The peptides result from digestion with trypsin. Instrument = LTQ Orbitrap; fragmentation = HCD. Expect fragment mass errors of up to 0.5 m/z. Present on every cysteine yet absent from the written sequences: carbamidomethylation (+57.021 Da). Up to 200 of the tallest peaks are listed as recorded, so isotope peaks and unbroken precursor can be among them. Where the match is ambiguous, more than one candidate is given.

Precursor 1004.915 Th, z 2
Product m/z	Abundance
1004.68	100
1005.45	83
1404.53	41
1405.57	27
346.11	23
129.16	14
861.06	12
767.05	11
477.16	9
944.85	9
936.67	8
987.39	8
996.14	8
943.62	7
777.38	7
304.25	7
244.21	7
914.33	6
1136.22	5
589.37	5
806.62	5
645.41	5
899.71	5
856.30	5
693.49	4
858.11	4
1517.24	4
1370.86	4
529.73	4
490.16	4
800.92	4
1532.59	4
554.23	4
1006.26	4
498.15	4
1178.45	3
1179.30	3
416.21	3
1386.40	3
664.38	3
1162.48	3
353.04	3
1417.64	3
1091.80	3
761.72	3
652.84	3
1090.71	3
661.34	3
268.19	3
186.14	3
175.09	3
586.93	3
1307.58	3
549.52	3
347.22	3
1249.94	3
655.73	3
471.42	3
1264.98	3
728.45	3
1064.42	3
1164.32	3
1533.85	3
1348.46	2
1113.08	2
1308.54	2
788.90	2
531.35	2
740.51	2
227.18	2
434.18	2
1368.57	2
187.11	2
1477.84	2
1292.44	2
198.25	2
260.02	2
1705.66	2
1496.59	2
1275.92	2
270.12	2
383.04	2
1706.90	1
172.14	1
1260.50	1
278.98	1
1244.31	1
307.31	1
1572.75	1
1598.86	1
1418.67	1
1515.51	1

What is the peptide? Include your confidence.
(ac)-MDGMKPESTAEENQDER
Confidence: 99%
Other candidates: n/a

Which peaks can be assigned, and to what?
y1 175.09, y2 304.25, y5 661.34, y10 1178.45, y11 1307.58, y12 1404.53, y13 1532.59, y13++ 767.05, y15++ 861.06, b3 346.11, b4 477.16, b12 1348.46, b15 1705.66, y11-H2O++ 645.41, y13-NH3 1515.51, b14-H2O 1572.75, parent-H2O++ 996.14, y11 M+1 1308.54, y12 M+1 1405.57

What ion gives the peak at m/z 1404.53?
The peak at m/z 1404.53 belongs to y12, i.e. the last 12 residues (PESTAEENQDER), charge 1+.

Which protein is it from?
DMgamma1 (gpm6ba, Q8UUT0), residues 1 to 17.

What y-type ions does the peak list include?
y1, y2, y5, y10, y11, y12, y13 and y15.